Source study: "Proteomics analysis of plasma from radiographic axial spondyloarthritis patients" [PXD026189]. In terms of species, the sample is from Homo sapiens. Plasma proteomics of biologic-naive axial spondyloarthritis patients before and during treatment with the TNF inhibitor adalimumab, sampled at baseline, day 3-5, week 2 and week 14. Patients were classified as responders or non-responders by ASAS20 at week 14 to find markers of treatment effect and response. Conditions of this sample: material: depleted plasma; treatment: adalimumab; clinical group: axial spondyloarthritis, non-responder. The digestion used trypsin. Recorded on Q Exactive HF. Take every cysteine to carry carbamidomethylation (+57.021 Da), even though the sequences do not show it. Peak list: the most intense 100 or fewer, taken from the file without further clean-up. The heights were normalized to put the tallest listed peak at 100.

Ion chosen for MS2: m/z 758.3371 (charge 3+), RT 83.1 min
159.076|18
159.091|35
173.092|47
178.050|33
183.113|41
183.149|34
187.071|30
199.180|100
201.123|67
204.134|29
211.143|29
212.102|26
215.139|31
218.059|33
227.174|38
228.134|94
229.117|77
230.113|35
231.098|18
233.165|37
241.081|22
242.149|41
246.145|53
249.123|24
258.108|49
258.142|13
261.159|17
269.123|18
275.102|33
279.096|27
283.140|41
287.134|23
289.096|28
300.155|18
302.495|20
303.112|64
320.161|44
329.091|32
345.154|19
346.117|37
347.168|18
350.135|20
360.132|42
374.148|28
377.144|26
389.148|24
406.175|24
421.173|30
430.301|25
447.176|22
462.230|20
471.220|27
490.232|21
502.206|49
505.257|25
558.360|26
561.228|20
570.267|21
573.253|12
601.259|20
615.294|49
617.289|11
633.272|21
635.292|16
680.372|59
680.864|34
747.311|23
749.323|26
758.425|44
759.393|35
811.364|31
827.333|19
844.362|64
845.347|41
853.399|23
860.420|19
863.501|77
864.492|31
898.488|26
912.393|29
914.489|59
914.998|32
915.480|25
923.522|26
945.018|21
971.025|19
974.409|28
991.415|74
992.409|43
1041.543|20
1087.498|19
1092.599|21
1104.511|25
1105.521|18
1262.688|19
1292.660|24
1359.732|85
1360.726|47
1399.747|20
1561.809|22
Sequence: AACAQLNDFLQEYGTQGCQV, high
Calculated monoisotopic mass: 2271.9889 Da
Mass error: +0.3 ppm
Backbone bonds with an ion: 10 of 19
Precursor neutral mass: 2271.989 Da
Order not shown by the fragments: A1-C3, N7-D8, F9-L10, Q11-E12, G14-G17, Q19-V20
Labelled peaks:
228.134	y2-H2O
229.117	y2-NH3
844.362	b8
303.112	b3
246.145	y2
615.294	b6
502.206	b5
360.132	internal CAQ
346.117	internal QGC
421.173	internal QEY
912.393	y8
374.148	b4
974.409	b9-NH3
471.220	internal QLND
749.323	y7
377.144	internal NDF
1104.511	b10
389.148	y3-NH3
406.175	y3
287.134	internal GTQ
490.232	internal LNDF
350.135	internal EYG
1087.498	b10-NH3
827.333	b8-NH3
269.123	internal GTQ-H2O
1105.521	b10 13C